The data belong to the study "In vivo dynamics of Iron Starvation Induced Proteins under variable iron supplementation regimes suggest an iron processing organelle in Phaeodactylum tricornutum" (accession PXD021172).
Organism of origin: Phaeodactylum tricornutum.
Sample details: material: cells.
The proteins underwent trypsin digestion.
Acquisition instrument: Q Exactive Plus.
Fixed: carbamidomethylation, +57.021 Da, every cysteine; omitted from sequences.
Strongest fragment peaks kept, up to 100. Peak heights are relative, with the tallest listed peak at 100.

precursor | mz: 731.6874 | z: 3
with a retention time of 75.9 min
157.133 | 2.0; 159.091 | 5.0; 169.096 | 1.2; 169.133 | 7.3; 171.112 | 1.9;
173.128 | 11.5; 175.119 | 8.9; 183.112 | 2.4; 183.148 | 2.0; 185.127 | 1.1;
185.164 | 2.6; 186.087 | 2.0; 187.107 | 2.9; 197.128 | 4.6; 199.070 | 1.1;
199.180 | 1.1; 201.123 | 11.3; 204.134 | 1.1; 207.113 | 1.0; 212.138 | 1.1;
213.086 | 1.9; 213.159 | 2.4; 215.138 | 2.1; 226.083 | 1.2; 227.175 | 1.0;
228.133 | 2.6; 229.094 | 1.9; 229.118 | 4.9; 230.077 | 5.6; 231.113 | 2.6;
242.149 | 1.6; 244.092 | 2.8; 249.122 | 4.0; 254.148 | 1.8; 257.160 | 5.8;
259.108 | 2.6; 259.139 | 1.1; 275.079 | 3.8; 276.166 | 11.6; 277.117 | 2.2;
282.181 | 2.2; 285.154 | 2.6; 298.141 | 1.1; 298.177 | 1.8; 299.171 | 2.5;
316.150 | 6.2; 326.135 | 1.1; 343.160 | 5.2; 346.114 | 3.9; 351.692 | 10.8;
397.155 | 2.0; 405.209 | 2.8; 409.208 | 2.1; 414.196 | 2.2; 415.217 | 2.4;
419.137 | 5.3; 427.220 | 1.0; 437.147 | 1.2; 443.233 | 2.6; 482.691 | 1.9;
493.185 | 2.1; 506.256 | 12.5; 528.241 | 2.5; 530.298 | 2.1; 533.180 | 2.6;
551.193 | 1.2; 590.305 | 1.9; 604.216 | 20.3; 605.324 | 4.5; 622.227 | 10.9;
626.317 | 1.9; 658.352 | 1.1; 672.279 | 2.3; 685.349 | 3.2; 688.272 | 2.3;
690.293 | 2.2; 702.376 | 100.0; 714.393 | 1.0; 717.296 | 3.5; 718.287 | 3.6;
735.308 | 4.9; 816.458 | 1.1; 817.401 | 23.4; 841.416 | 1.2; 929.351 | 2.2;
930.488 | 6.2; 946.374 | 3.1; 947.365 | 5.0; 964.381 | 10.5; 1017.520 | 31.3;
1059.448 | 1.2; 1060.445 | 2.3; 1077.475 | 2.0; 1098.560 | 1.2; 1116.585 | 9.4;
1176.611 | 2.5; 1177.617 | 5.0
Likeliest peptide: EFCNALNDLVSLDPVTETR (prob. 99%)
Intensity explained: 84%; Bond coverage: 16 of 18; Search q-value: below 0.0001; Protein: Ferredoxin--nitrite reductase, chloroplastic (PTTT1_LOCUS13892, A0A8J9SIH4); Order not shown by the fragments: E1-F2, N7-D8
Peak annotations: internal AL-28 (157.133), internal VS-18 (169.096), internal PV-28 (169.133), internal SL-28 (173.128), y1 (175.119), internal SL-18 (183.112), internal AL (185.127), internal LV-28 (185.164), internal NA (186.087), internal VS (187.107), internal PV (197.128), internal SL (201.123), internal DP (213.086), internal LV (213.159), internal LN (228.133), internal DL (229.118), internal ND (230.077), a2 (249.122), b2-18 (259.108), y2-17 (259.139), internal CN (275.079), y2 (276.166), b2 (277.117), internal SLD-18 (298.141), internal PVT (298.177), internal NAL (299.171), internal SLD (316.150), internal LND (343.160), internal CNA (346.114), y6^2 (351.692), y3 (405.209), y7^2 (409.208), internal ALND (414.196), internal DLVS (415.217), b3-18 (419.137), internal PVTE (427.220), b3 (437.147), internal FCNA (493.185), y4 (506.256), b4-18 (533.180), b4 (551.193), b5-18 (604.216), y5 (605.324), b5 (622.227), y6-17 (685.349), y6 (702.376), b6-18 (717.296), b6-17 (718.287), b6 (735.308), y7 (817.401), y8 (930.488), b8-18 (946.374), b8-17 (947.365), b8 (964.381), y9 (1017.520), b9-18 (1059.448), b9-17 (1060.445), b9 (1077.475), y10 (1116.585)